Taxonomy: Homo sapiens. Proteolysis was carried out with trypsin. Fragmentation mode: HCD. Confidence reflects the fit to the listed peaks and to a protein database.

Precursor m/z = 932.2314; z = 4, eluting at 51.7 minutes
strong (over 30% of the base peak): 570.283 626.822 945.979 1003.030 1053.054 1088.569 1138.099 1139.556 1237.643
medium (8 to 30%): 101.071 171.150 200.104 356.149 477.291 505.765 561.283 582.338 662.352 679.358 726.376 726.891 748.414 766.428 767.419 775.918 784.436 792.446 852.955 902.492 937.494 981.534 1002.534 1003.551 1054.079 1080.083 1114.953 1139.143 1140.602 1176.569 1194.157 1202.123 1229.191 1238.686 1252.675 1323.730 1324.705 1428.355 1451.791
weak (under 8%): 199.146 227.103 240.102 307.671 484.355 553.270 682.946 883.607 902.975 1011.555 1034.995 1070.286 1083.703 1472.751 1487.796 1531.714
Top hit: [Acetyl]-QSKPVTTPEEIAQVATISANGDKEIGNIISDAMKK
Confidence: 90%
Observed mass: 3724.896 Da
Order not fixed by the main ion series: Q1-E9, S18-D31, A32-K35
Peak annotations:
101.07,Q immonium
200.10,internal-AQ
227.10,internal-PE
240.10,b2-H2O+
356.15,internal-PEE
477.29,y4+
505.77,b9++
561.28,b10-H2O++
570.28,b10++
626.82,b11++
662.35,b12++
726.38,b13++
775.92,b14++
852.96,b16-H2O++
945.98,y18++
1002.53,y19++
1003.03,y19++ isotope
1053.05,y20++
1088.57,y21++
1138.10,y22++
1139.56,b10+
1202.12,y23++
1237.64,y24++